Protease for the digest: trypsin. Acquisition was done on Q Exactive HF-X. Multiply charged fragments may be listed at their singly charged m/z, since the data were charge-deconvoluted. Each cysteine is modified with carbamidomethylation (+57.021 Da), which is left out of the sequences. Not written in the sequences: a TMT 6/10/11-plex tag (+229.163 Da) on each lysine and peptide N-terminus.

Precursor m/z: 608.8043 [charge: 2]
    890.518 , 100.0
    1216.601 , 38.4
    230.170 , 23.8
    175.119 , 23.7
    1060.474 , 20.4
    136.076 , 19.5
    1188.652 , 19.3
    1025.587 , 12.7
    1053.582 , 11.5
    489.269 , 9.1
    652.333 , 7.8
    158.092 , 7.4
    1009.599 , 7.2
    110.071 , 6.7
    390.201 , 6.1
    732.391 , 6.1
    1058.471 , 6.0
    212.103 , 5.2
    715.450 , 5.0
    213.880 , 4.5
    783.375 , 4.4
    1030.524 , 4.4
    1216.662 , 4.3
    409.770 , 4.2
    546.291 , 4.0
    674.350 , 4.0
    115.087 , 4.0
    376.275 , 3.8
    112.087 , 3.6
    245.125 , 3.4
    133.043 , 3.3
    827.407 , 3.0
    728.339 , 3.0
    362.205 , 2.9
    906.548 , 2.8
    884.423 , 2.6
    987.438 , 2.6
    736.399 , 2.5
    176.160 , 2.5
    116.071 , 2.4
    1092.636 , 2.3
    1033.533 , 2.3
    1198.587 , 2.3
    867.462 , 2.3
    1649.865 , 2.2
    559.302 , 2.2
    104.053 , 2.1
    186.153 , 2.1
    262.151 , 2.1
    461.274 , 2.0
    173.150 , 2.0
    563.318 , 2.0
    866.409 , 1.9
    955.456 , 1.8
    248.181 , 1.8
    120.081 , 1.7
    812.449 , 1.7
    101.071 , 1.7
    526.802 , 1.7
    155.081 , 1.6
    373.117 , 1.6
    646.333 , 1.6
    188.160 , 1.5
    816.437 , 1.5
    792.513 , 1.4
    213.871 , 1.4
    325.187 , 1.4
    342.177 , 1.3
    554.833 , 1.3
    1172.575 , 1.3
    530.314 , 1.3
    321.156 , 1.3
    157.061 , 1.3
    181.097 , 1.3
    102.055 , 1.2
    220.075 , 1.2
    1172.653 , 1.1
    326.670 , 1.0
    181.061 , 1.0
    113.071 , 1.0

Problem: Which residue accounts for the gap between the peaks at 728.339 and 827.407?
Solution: The spacing comes out at 99.068. That corresponds to valine (V), residue mass 99.068.

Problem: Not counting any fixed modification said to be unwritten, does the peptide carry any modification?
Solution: No reportable modification.

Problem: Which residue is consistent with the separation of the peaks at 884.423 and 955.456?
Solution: Measured gap 71.033 versus residue mass 71.037: a match to alanine (A).

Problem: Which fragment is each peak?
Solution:
m/z 175.119: y1 +R
m/z 262.151: y2 +S
m/z 728.339: y6
m/z 827.407: y7 +V
m/z 390.201: b1 +C
m/z 489.269: b2 +V
m/z 652.333: b3 +Y
m/z 783.375: b4 +M
m/z 884.423: b5 +T
m/z 955.456: b6 +A
m/z 158.092: y1-17
m/z 245.125: y2-17
m/z 866.409: b5-18
m/z 362.205: a1
m/z 461.274: a2
m/z 1216.601: precursor
m/z 104.053: immonium M
m/z 112.087: immonium R-17
m/z 133.043: immonium C(cam)
m/z 136.076: immonium Y
m/z 230.170: intact tag

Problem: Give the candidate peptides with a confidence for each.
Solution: CVYMTASR
Reliability: 0.99
Next best: none in contention

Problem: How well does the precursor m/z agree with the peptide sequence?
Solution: Error -0.2 ppm vs. calculated m/z 608.8044.